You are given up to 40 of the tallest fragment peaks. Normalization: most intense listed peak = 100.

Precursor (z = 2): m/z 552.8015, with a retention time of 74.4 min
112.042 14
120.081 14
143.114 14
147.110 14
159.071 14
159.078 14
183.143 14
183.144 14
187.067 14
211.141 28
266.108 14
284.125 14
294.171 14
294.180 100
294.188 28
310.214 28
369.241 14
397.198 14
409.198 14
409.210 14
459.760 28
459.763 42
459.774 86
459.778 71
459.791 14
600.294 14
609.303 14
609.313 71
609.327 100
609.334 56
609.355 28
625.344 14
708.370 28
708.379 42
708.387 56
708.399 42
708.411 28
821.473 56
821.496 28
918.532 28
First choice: DAPLVSIDFK
Certainty: 99%
PTMs: none
Elemental formula: C51H81N11O16
Error: +2.0 ppm
Matched intensity: 36%
Cleavages seen: 7 of 9
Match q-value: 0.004
Taxon: Chlamydomonas reinhardtii
Neutral mass: 1103.588 Da
Specificity: one end was not made by the enzyme
Stretches of unproven order: D1-A2, S6-I7
Annotation:
y1: 147.110
y2: 294.180
y3: 409.210
y5: 609.327
y6: 708.387
y7: 821.473
y8: 918.532
y8^2+: 459.763
b3: 284.125
a2: 159.078
F immonium: 120.081

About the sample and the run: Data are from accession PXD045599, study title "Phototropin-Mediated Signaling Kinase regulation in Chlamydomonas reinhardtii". The sample was prepared from Chlamydomonas reinhardtii. The sample was digested using trypsin. Instrument | TripleTOF 5600.